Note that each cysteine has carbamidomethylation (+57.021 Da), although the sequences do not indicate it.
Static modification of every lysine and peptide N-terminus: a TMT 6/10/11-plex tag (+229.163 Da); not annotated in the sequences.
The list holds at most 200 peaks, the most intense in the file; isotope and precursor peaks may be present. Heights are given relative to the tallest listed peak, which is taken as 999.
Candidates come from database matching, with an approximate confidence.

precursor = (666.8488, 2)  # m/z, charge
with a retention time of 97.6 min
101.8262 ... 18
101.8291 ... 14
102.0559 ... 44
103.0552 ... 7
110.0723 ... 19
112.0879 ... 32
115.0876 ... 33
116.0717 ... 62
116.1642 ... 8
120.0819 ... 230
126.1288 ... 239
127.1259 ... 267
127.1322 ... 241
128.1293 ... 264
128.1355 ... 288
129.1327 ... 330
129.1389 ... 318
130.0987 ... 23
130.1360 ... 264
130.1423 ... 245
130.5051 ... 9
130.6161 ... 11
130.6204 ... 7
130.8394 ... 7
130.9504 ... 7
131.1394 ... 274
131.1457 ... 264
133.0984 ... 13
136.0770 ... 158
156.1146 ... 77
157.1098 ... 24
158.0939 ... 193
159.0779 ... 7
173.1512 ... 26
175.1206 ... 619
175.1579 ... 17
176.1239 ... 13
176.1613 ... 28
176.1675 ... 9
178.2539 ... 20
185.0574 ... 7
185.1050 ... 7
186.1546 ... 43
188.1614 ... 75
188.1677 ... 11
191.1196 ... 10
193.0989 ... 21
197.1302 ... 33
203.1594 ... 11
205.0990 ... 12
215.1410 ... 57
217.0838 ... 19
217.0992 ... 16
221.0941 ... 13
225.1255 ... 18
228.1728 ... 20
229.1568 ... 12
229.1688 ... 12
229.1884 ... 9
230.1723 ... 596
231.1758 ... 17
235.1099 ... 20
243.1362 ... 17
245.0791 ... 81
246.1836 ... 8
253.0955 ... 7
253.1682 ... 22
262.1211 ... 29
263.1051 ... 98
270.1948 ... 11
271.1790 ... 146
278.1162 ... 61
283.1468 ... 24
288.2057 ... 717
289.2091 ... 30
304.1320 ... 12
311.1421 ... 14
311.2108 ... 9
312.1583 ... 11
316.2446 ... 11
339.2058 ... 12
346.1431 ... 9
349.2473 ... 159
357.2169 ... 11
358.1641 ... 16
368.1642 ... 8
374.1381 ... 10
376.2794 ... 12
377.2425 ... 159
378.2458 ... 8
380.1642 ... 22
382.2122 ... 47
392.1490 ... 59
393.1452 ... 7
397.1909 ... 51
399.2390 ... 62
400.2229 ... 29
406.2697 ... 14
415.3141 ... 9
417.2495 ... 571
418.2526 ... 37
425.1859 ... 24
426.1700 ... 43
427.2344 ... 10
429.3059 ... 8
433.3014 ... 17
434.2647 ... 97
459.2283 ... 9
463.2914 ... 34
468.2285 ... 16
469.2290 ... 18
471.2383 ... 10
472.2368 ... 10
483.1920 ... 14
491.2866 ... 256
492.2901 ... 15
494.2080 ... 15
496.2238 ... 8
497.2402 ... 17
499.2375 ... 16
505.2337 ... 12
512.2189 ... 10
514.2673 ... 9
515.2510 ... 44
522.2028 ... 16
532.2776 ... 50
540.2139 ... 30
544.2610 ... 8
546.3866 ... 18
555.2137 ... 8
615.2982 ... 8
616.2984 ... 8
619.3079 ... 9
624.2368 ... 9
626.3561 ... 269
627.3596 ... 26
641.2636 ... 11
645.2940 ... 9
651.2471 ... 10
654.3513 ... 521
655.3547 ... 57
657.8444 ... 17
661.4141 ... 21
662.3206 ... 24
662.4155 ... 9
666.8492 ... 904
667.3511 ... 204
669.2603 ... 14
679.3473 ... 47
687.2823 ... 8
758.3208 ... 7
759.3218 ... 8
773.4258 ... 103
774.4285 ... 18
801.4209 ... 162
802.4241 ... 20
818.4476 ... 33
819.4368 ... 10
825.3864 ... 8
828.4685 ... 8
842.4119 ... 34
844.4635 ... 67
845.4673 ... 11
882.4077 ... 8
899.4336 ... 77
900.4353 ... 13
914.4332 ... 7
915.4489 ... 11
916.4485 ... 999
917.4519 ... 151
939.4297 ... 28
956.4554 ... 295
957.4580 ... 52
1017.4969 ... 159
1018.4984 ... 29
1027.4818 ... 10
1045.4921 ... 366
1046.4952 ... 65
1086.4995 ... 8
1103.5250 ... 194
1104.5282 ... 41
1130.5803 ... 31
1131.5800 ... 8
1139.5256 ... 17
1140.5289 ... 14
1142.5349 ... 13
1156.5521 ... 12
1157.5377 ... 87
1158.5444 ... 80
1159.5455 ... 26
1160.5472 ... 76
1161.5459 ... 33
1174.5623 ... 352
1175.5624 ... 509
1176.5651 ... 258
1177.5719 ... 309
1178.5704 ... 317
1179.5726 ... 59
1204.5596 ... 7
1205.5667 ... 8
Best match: FGGYFDELR
Estimated confidence: 0.99
Mods: only the fixed ones; Share of listed intensity explained: 76%; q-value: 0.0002; Source protein: peptidylprolyl isomerase (Dhaf_0132, B8FZB8); Residues: 290-298; Species: Desulfitobacterium hafniense; Observed mass: 1331.683 Da; Residues the ladder does not order: none
Interpreted peaks: y1 (175.1206); y2 (288.2057); y3 (417.2495); y4 (532.2776); y5 (679.3473); y6 (842.4119); y7 (899.4336); y8 (956.4554); b1 (377.2425); b2 (434.2647); b3 (491.2866); b4 (654.3513); b5 (801.4209); b6 (916.4485); b7 (1045.4921); y1-H2O (157.1098); y1-NH3 (158.0939); y2-H2O (270.1948); y2-NH3 (271.1790); y3-H2O (399.2390); y3-NH3 (400.2229); y4-H2O (514.2673); y4-NH3 (515.2510); y5-NH3 (662.3206); y6-NH3 (825.3864); y7-NH3 (882.4077); y8-NH3 (939.4297); b7-H2O (1027.4818); a1 (349.2473); a2 (406.2697); a3 (463.2914); a4 (626.3561); a5 (773.4258); a7 (1017.4969); p-H2O^2 (657.8444); p^2 (666.8492); int. GY-CO (193.0989); int. EL-CO (215.1410); int. DE-CO (217.0838); int. GY (221.0941); int. EL-H2O (225.1255); int. FD-CO (235.1099); int. EL (243.1362); int. DE (245.0791); int. FD (263.1051); int. GGY (278.1162); int. YF-CO (283.1468); int. YF (311.1421); int. DEL (358.1641); int. GYF (368.1642); int. FDE-H2O (374.1381); int. FDE (392.1490); int. GGYF (425.1859); int. YFD (426.1700); int. GYFD (483.1920); int. FDEL (505.2337); int. YFDE (555.2137); E immonium (102.0559); R-NH3 immonium (112.0879); F immonium (120.0819); Y immonium (136.0770); intact tag (230.1723); reporter (126.1288); reporter (127.1259); reporter (127.1322); reporter (128.1293); reporter (128.1355); reporter (129.1327); reporter (129.1389); reporter (130.1360); reporter (130.1423); reporter (131.1394); reporter (131.1457); y1 iso1 (176.1239); intact tag iso1 (231.1758); y2 iso1 (289.2091); b1 iso1 (378.2458); y3 iso1 (418.2526); b3 iso1 (492.2901); a4 iso1 (627.3596); b4 iso1 (655.3547); p^2 iso1 (667.3511); a5 iso1 (774.4285); b5 iso1 (802.4241); y7 iso1 (900.4353); b6 iso1 (917.4519); y8 iso1 (957.4580); a7 iso1 (1018.4984); b7 iso1 (1046.4952)

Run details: Organism(s): Desulfitobacterium hafniense DCB-2. Sample details: strain: DCB-2; material: cells; extract: OFF-Gel peptide fraction; fraction: 02. Enzyme used for proteolysis: trypsin. Precursors were fragmented using HCD; instrument: Orbitrap Fusion Lumos.